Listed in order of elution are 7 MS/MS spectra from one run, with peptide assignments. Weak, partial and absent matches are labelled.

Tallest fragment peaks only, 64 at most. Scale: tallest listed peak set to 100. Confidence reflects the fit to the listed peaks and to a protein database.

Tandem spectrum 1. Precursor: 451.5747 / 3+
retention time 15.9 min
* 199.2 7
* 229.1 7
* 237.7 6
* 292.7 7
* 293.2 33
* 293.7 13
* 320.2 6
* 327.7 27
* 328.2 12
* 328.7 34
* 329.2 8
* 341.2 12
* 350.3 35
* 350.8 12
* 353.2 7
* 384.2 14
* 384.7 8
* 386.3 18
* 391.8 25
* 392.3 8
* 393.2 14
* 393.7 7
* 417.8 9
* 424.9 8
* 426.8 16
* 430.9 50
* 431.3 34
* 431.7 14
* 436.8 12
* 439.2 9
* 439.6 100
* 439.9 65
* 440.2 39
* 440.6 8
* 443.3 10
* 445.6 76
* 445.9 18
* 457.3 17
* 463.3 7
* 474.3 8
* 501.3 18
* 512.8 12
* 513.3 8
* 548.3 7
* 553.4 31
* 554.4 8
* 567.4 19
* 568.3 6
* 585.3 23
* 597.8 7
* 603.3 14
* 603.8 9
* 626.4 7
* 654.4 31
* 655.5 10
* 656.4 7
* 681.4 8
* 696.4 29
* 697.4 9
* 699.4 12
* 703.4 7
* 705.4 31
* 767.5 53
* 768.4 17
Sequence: RTQAQAESYGIK at M+1
Assignment confidence: highly likely, 90%
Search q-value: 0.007
Assigned peaks:
* 229.1 = b(4)(2+)
* 293.2 = b(5)(2+)
* 328.7 = b(6)(2+)
* 384.2 = y(7)(2+) or b(7)-H2O(2+)
* 386.3 = b(3)
* 393.2 = b(7)(2+)
* 436.8 = b(8)(2+)
* 439.2 = b(4)-H2O or y(8)-H2O(2+)
* 440.2 = b(4)-NH3
* 445.6 = p-H2O(3+)
* 457.3 = b(4)
* 463.3 = y(4)-NH3
* 567.4 = y(5)
* 585.3 = b(5)
* 603.3 = b(11)(2+)
* 696.4 = y(6)
* 697.4 = y(6) iso1
* 767.5 = y(7)
* 768.4 = y(7) iso1

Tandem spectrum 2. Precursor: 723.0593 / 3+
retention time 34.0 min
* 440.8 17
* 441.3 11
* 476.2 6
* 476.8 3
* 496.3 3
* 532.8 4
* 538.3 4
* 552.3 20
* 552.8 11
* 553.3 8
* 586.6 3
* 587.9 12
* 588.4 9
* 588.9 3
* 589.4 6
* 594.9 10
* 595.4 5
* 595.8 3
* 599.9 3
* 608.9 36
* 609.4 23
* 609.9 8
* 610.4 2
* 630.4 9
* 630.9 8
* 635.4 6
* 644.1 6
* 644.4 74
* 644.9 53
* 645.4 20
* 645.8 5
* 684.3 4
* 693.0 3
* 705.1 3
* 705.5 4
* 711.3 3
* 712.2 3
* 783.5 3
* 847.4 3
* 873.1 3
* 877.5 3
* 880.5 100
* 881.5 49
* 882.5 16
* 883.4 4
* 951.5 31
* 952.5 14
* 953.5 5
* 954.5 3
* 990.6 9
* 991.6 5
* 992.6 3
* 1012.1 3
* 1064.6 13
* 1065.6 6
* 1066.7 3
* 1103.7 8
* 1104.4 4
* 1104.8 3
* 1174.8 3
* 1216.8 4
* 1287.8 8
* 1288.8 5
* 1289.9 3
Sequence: LGVAHGVAN(deam)GILLAPVMEYNK
Assignment confidence: more likely than not, 75%
Next best: other (less likely, 25%)
Assigned peaks:
* 440.8 = y(7)(2+)
* 476.2 = y(8)(2+)
* 532.8 = y(9)(2+)
* 552.3 = b(12)(2+)
* 553.3 = y(4)
* 608.9 = b(13)(2+)
* 644.4 = b(14)(2+)
* 684.3 = y(5)
* 693.0 = b(15)(2+)
* 705.5 = b(8)
* 783.5 = y(6)
* 877.5 = b(10)
* 880.5 = y(7)
* 881.5 = y(7) iso1
* 951.5 = y(8)
* 952.5 = y(8) iso1
* 990.6 = b(11)
* 991.6 = b(11) iso1
* 1064.6 = y(9)
* 1065.6 = y(9) iso1
* 1103.7 = b(12)
* 1216.8 = b(13)
* 1287.8 = b(14)
* 1288.8 = b(14) iso1

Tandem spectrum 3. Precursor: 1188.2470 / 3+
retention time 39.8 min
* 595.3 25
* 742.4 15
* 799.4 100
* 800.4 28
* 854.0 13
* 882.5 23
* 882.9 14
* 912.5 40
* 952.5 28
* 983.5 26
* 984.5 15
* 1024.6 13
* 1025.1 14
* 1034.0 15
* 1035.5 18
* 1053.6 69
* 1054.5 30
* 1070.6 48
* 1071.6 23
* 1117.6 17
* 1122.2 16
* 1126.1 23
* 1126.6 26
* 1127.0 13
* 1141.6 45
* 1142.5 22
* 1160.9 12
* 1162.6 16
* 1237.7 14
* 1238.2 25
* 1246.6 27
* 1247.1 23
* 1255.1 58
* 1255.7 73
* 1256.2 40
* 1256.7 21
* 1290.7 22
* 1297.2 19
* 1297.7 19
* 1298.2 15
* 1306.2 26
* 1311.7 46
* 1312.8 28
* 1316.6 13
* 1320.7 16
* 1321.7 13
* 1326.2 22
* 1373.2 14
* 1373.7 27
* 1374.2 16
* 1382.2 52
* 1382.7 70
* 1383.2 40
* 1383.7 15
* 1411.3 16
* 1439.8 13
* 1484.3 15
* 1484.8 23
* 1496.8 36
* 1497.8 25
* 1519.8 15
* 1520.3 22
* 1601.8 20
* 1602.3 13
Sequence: unidentified

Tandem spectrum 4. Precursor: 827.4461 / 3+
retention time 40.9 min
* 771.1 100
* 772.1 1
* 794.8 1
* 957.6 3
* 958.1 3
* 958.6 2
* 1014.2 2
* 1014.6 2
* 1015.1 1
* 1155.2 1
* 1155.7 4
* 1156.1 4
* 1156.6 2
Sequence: VAPN(deam)AIYMLITNPVDIATHVAQK
Assignment confidence: less likely, 20%
Next best: VAPNAIYMLITN(deam)PVDIATHVAQK (less likely, 20%); VAPNAIYMLITNPVDIATHVAQ(deam)K (less likely, 5%); other (about even, 55%)
Positional isomers that this scan does not fully resolve.
Assigned peaks (first sequence):
* 771.1 = y(21)(3+)
* 1156.1 = y(21)(2+)

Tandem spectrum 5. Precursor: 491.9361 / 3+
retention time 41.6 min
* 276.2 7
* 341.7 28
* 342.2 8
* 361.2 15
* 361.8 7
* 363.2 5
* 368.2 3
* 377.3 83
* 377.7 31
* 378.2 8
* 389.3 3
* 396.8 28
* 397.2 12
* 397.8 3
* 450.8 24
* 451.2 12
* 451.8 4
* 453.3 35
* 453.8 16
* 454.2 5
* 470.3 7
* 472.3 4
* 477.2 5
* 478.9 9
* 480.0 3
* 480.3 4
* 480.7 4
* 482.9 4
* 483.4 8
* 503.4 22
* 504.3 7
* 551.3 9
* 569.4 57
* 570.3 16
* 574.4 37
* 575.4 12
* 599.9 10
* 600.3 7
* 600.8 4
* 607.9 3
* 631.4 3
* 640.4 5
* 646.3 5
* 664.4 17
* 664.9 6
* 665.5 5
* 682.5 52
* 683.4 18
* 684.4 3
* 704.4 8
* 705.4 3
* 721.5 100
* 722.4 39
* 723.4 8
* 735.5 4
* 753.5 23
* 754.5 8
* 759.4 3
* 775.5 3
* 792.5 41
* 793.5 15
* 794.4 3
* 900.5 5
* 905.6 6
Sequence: N(deam)GSPLVIAFANLEK
Assignment confidence: highly likely, 95%
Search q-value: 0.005
Assigned peaks:
* 276.2 = y(2)
* 341.7 = b(7)(2+)
* 361.2 = y(6)(2+)
* 377.3 = b(8)(2+)
* 389.3 = y(3)
* 396.8 = y(7)(2+)
* 450.8 = b(9)(2+)
* 453.3 = y(8)(2+)
* 470.3 = b(5)
* 503.4 = y(4)
* 504.3 = y(4) iso1
* 551.3 = b(6)-H2O
* 569.4 = b(6)
* 570.3 = b(6) iso1
* 574.4 = y(5)
* 575.4 = y(5) iso1
* 599.9 = b(12)(2+)
* 607.9 = y(11)(2+)
* 664.4 = b(13)(2+) or b(7)-H2O
* 682.5 = b(7)
* 683.4 = b(7) iso1
* 704.4 = y(6)-NH3
* 705.4 = y(6)-NH3 iso1
* 721.5 = y(6)
* 722.4 = y(6) iso1
* 735.5 = b(8)-H2O
* 753.5 = b(8)
* 754.5 = b(8) iso1
* 775.5 = y(7)-NH3
* 792.5 = y(7)
* 793.5 = y(7) iso1
* 900.5 = b(9)
* 905.6 = y(8)

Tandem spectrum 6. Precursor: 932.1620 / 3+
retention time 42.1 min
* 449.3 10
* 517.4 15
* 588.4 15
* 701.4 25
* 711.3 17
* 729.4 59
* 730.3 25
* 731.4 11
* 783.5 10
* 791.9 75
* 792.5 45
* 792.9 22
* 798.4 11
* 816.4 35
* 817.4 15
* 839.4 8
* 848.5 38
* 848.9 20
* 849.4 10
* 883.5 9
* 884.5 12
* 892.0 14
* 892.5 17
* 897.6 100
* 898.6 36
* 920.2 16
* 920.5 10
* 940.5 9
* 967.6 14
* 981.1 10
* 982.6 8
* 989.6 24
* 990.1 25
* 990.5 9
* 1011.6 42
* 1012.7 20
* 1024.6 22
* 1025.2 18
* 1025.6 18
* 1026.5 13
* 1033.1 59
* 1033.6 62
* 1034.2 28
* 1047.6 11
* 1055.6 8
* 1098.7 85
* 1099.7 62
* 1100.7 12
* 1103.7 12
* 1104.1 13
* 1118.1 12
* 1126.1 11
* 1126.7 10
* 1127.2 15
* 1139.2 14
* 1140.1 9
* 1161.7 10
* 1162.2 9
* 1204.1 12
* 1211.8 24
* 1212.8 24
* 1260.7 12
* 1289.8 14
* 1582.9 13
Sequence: GIATEAWSPLGGTGGNLLSN(deam)PVLAEIGAK
Assignment confidence: about even, 40%
Next best: GIATEAWSPLGGTGGNLLSNPVLAEIGAK at M+1 (less likely, 35%); GIATEAWSPLGGTGGN(deam)LLSNPVLAEIGAK (less likely, 10%); other (less likely, 15%)
Assigned peaks (first sequence):
* 449.3 = y(9)(2+)
* 517.4 = y(5)
* 588.4 = y(6)
* 701.4 = y(7)
* 711.3 = b(7)-H2O or y(14)-H2O(2+)
* 729.4 = b(7)
* 730.3 = b(7) iso1
* 791.9 = b(17)(2+)
* 798.4 = b(8)-H2O
* 816.4 = b(8)
* 817.4 = b(8) iso1
* 848.5 = b(18)(2+)
* 892.0 = b(19)(2+)
* 897.6 = y(9)
* 898.6 = y(9) iso1
* 990.1 = y(21)(2+)
* 1033.6 = y(22)(2+)
* 1047.6 = b(22)(2+)
* 1104.1 = b(23)(2+)
* 1126.7 = y(23)(2+)
* 1162.2 = y(24)(2+)
* 1204.1 = b(25)(2+)
* 1260.7 = b(26)(2+)
* 1582.9 = b(17)

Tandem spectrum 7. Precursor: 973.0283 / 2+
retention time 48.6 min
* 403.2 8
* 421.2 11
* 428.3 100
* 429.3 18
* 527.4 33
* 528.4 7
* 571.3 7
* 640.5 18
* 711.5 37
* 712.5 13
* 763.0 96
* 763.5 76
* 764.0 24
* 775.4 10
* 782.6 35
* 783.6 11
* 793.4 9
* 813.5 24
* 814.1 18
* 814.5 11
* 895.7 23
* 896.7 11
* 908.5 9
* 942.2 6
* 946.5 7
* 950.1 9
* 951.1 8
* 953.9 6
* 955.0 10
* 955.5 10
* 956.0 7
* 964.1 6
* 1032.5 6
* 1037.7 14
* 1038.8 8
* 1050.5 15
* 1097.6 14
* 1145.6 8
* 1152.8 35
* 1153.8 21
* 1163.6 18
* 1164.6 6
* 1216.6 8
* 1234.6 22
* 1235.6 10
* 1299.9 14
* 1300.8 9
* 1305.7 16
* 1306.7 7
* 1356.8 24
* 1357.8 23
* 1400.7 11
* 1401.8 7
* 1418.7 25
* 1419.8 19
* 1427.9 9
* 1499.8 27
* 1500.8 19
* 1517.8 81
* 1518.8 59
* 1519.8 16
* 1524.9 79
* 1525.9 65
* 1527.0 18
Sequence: N(deam)GFTPAGFDAALAALVPLAK
Assignment confidence: almost certain, 98%
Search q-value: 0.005
Assigned peaks:
* 403.2 = b(4)-H2O
* 421.2 = b(4)
* 428.3 = y(4)
* 429.3 = y(4) iso1
* 527.4 = y(5)
* 528.4 = y(5) iso1
* 571.3 = b(6)-H2O
* 640.5 = y(6)
* 711.5 = y(7)
* 712.5 = y(7) iso1
* 763.0 = y(16)(2+)
* 775.4 = b(8)-H2O
* 782.6 = y(8)
* 783.6 = y(8) iso1
* 793.4 = b(8)
* 813.5 = y(17)(2+)
* 895.7 = y(9)
* 896.7 = y(9) iso1
* 908.5 = b(9)
* 964.1 = p-H2O(2+)
* 1032.5 = b(11)-H2O
* 1037.7 = y(11)
* 1038.8 = y(11) iso1
* 1050.5 = b(11)
* 1145.6 = b(12)-H2O
* 1152.8 = y(12)
* 1153.8 = y(12) iso1
* 1163.6 = b(12)
* 1164.6 = b(12) iso1
* 1216.6 = b(13)-H2O
* 1234.6 = b(13)
* 1235.6 = b(13) iso1
* 1299.9 = y(13)
* 1300.8 = y(13) iso1
* 1305.7 = b(14)
* 1306.7 = b(14) iso1
* 1356.8 = y(14)
* 1357.8 = y(14) iso1
* 1400.7 = b(15)-H2O
* 1418.7 = b(15)
* 1419.8 = b(15) iso1
* 1427.9 = y(15)
* 1499.8 = b(16)-H2O
* 1517.8 = b(16)
* 1518.8 = b(16) iso1
* 1524.9 = y(16)
* 1525.9 = y(16) iso1

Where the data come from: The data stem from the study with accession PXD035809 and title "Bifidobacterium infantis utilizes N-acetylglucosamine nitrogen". The study covers Bifidobacterium longum subsp. infantis and Bifidobacterium longum subsp. infantis ATCC 15697 = JCM 1222 = DSM 20088. The sample: strain: ATCC 15697 (UMA 272); material: cells; medium: modified MRS with L-cysteine 0.03% only; time: mid-exponential phase. Digest: trypsin. Spectra from Orbitrap Fusion. The fragment scans are low resolution (about ±0.5 m/z).